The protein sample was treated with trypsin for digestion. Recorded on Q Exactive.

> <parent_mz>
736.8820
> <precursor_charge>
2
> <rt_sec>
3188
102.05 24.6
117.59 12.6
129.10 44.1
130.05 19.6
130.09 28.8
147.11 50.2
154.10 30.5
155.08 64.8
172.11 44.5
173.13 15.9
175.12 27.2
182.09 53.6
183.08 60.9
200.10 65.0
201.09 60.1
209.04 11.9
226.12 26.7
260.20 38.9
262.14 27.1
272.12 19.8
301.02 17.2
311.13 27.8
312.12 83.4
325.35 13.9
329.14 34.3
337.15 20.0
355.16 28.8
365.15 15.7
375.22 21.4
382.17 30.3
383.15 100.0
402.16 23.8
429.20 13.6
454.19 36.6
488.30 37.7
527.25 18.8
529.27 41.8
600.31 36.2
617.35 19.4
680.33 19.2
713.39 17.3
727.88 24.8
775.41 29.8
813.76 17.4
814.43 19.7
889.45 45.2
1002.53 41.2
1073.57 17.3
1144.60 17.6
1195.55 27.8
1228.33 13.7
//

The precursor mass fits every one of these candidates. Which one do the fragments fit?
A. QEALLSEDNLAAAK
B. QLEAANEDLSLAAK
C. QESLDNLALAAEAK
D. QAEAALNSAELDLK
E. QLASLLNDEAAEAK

Option D. b and y ions matched in the spectrum: 3 for A, 1 for B, 1 for C, 12 for D and 2 for E.

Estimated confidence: 99%
Peak annotations:
  102.05 Imm-E
  129.10 y1-18
  130.09 y1-17
  147.11 y1
  172.11 a2
  182.09 b2-18
  183.08 b2-17
  200.10 b2
  201.09 internal AE
  260.20 y2
  272.12 internal AEA
  311.13 b3-18
  312.12 b3-17
  329.14 b3
  375.22 y3
  382.17 b4-18
  383.15 b4-17
  402.16 internal NSAE
  429.20 internal AELD
  454.19 b5-17
  488.30 y4
  617.35 y5
  680.33 b7-18
  727.88 prec-18^2
  775.41 y7
  889.45 y8
  1002.53 y9
  1073.57 y10
  1144.60 y11
  1195.55 b12-18